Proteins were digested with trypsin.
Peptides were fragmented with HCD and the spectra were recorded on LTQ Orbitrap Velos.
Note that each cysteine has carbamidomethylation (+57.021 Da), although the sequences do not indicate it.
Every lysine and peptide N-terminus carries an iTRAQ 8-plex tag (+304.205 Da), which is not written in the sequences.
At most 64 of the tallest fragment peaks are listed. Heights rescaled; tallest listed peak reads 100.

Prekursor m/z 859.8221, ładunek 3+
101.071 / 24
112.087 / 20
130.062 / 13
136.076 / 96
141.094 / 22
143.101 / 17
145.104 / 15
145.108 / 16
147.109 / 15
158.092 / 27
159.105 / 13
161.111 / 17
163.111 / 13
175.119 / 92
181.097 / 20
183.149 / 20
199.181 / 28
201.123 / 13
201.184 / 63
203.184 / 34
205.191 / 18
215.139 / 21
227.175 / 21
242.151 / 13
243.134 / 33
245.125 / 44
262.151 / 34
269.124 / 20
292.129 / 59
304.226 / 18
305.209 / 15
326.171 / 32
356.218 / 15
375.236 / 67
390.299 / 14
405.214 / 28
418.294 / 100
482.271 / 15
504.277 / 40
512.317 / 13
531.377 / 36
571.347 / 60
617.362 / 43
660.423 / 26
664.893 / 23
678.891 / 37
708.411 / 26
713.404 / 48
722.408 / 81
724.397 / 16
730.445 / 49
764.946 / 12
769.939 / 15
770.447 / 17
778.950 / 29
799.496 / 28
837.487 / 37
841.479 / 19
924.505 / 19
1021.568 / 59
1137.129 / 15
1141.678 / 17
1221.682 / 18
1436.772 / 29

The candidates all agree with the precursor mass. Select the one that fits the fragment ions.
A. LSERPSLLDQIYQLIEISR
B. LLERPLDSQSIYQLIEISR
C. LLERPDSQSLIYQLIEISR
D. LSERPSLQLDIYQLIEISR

Choice B, LLERPLDSQSIYQLIEISR.

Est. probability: 99%
Marked peaks: 101.071 (imm(Q)), 112.087 (imm(R-NH3)), 136.076 (imm(Y)), 158.092 (y1-NH3), 175.119 (y1), 199.181 (internal LI-CO), 201.123 (internal SI), 215.139 (internal LE-CO), 227.175 (internal LI), 242.151 (internal QL), 243.134 (internal LE), 245.125 (y2-NH3), 262.151 (y2), 292.129 (internal YQ), 305.209 (tag ion), 326.171 (internal PLD), 356.218 (internal LIE), 375.236 (y3), 390.299 (a1), 405.214 (internal IYQ), 418.294 (b1), 482.271 (internal RPLD), 504.277 (y4), 531.377 (b2), 571.347 (b7 2+), 617.362 (y5), 660.423 (b3), 678.891 (b9 2+), 722.408 (b10 2+), 730.445 (y6), 769.939 (b11-H2O 2+), 770.447 (b11-H2O 2+ iso1), 778.950 (b11 2+), 799.496 (b4-NH3), 841.479 (y7-NH3), 924.505 (b13 2+), 1021.568 (y8), 1141.678 (b7), 1221.682 (y10), 1436.772 (y12)